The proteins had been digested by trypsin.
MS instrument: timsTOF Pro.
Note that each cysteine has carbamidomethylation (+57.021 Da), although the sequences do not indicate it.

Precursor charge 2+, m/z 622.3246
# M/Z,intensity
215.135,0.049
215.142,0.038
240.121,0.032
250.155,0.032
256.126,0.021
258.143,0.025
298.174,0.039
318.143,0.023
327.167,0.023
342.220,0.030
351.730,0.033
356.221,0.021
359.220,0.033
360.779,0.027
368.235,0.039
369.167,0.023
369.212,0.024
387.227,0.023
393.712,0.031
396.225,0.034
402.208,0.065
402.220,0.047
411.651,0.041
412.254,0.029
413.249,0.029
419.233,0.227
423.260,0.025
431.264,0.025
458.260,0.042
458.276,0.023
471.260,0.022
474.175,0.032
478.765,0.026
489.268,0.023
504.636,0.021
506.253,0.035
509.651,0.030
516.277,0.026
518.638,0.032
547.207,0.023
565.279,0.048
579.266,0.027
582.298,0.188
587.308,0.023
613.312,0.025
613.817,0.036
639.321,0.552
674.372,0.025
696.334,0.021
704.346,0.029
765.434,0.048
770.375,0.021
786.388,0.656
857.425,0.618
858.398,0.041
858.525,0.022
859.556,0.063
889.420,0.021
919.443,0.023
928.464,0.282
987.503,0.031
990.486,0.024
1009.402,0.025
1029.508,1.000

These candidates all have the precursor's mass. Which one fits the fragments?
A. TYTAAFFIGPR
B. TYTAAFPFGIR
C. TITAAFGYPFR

Result: C, TITAAFGYPFR. Matched b and y ions: 0 for A, 0 for B and 10 for C.

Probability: 0.99
Interpreted peaks:
1029.508 y9
786.388 y6
857.425 y7
639.321 y5
928.464 y8
419.233 y3
582.298 y4
402.208 y3-NH3
565.279 y4-NH3
458.260 b5
298.174 b3-H2O
215.142 b2
613.817 precursor-NH3^2+
506.253 y9-H2O^2+
613.312 precursor-H2O^2+
369.212 b4-H2O
587.308 b6-H2O
318.143 int. GYP
387.227 b4